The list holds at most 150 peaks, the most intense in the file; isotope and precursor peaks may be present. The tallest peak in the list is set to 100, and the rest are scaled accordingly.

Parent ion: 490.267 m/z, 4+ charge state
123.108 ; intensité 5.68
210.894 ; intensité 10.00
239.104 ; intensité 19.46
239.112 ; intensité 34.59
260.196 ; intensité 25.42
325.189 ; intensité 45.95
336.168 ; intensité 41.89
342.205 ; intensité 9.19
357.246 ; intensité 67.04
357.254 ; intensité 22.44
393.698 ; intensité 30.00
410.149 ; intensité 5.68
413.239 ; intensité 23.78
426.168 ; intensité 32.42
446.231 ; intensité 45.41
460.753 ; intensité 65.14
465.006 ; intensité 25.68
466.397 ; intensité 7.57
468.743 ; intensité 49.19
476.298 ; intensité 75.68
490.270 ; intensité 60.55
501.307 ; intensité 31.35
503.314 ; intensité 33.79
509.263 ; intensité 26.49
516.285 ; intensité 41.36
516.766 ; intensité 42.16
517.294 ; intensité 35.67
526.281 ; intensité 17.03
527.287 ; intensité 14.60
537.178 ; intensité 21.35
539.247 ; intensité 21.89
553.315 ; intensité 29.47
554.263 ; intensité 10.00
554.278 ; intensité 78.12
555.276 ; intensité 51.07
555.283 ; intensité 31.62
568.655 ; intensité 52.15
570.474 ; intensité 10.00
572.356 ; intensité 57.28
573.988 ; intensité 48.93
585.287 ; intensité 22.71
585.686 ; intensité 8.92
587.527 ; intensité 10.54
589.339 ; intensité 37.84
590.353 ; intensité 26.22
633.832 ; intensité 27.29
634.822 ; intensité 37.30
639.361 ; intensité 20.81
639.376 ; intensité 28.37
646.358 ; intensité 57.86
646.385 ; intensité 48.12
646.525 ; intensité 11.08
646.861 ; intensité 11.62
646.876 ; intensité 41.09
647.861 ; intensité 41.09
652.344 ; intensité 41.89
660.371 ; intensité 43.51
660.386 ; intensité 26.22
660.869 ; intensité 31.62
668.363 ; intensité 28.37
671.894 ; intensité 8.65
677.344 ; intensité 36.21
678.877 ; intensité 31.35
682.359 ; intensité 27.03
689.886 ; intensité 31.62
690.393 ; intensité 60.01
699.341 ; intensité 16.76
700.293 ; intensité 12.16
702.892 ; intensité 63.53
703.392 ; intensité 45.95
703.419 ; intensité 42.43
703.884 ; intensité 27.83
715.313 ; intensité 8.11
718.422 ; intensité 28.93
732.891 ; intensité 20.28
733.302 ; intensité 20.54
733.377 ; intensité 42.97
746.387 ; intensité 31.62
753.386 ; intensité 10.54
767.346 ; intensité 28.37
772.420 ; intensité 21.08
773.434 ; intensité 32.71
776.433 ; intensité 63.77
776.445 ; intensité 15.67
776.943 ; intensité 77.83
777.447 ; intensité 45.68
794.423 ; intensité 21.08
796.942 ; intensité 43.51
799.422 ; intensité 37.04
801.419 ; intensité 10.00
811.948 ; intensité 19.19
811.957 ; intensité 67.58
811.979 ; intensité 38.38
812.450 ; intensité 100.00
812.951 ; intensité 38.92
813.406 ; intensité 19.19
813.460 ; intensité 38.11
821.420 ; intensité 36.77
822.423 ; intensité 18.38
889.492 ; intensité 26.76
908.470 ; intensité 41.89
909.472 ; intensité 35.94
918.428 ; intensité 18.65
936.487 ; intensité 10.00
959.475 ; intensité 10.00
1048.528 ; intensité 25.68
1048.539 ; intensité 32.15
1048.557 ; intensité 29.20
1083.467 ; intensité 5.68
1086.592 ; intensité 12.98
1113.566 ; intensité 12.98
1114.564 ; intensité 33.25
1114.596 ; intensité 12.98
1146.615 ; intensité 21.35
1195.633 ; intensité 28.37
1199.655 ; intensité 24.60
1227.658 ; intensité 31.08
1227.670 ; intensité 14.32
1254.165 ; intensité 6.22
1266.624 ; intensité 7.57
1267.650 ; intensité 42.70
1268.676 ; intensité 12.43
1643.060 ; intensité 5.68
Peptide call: THPAFINGDRIELHPLK
Confidence: confident
Mods: none; Calculated monoisotopic mass: 1957.0534 Da; Intensity explained: 24%; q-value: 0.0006; From protein: N-acetyltransferase domain-containing protein (NEF87_002020, A0ABY6HQE9); Protein positions: 5-21
Fragment assignments: 239.112: b2; 260.196: y2; 336.168: b3; 357.246: y3; 465.006: y16++++; 476.298: y4-H2O; 490.270: precursor++++; 503.314: y8++; 554.278: b5; 555.283: b5 isotope; 573.988: y15+++; 589.339: y10++; 646.358: y11++; 646.861: y11++ isotope; 702.892: y12++; 703.392: y12++ isotope; 718.422: y6-H2O; 732.891: b13++; 776.433: y13++; 801.419: b14++; 811.957: y14++

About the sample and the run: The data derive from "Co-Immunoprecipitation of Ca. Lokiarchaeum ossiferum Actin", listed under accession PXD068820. The sample was obtained from Candidatus Lokiarchaeum ossiferum. Conditions of this sample: material: formaldehyde-crosslinked cell lysate; treatment: anti-Lokiactin antibody pull-down; extract: immunoprecipitation, on-bead digest. Proteins were subjected to digestion with trypsin. The spectra were recorded on timsTOF HT.